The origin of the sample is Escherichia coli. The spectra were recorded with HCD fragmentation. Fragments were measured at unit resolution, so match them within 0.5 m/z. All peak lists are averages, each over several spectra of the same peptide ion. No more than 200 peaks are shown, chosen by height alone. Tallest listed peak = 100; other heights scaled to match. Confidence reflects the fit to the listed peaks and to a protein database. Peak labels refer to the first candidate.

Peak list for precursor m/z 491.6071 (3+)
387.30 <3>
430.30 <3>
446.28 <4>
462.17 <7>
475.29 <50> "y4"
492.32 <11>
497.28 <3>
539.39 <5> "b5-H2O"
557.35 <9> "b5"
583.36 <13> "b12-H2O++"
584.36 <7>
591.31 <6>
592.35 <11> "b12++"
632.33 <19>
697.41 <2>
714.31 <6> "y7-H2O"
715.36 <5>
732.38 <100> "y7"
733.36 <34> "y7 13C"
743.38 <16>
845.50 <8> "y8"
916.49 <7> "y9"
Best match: TTLLQAITGVNADR
Reliability: 0.90
PTMs: none | Calculated mass: 1471.7995 Da | Bonds covered: 5 of 13 | Protein match: Selenocysteine-specific elongation factor (selB, P14081) | Residues: 14-27 | Taxon: Escherichia coli | Residues whose order the peaks leave open: T1-Q5, T8-V10, N11-A12, D13-R14